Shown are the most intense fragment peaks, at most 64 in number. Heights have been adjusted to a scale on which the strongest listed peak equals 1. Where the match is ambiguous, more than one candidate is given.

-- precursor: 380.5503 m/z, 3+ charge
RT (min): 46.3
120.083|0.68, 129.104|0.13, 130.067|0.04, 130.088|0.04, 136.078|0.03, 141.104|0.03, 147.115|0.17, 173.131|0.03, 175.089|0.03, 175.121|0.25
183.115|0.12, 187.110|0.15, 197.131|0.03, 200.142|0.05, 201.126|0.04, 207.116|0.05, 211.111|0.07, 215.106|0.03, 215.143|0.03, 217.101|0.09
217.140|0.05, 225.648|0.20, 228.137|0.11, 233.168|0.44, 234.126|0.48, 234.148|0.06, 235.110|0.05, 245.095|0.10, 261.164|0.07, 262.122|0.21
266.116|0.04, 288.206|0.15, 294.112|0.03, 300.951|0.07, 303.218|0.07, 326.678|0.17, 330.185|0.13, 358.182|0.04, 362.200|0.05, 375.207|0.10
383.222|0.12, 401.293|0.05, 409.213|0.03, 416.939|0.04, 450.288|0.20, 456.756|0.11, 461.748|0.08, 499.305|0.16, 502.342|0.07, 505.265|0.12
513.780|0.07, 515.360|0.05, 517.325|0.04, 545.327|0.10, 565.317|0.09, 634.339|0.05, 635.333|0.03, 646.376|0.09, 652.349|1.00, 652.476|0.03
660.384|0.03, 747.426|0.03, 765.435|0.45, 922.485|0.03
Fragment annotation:
175.121: y1 +R
303.218: y2 +K
450.288: y3 +F
225.648: y3²⁺
565.317: y4 +D
652.349: y5 +S
326.678: y5²⁺
765.435: y6 +I
383.222: y6²⁺
456.756: y7²⁺ +F
513.780: y8²⁺ +N
228.137: b2 +IN
375.207: b3 +F
634.339: y5-H2O
747.426: y6-H2O
505.265: y8-NH3²⁺
211.111: b2-NH3
358.182: b3-NH3
200.142: a2
173.131: internal-IS-CO
183.115: internal-IS-H2O
201.126: internal-IS
233.168: internal-FI-CO
234.126: internal-NF-CO
261.164: internal-FI
262.122: internal-NF
120.083: imm F
Assignment: INFISDFKR (99%)
PTMs: none
Molecular formula: C53H82N14O14
Explained intensity: 69%
Cleavages seen: 8 of 8
Measured neutral mass: 1138.629 Da
Stretches of unproven order: none

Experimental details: The sample: material: bacterial cells; medium: meat simulation medium; time: exponential growth phase. Proteolysis was carried out with trypsin. Mass spectrometer: Q Exactive HF-X. Fragmentation method: HCD.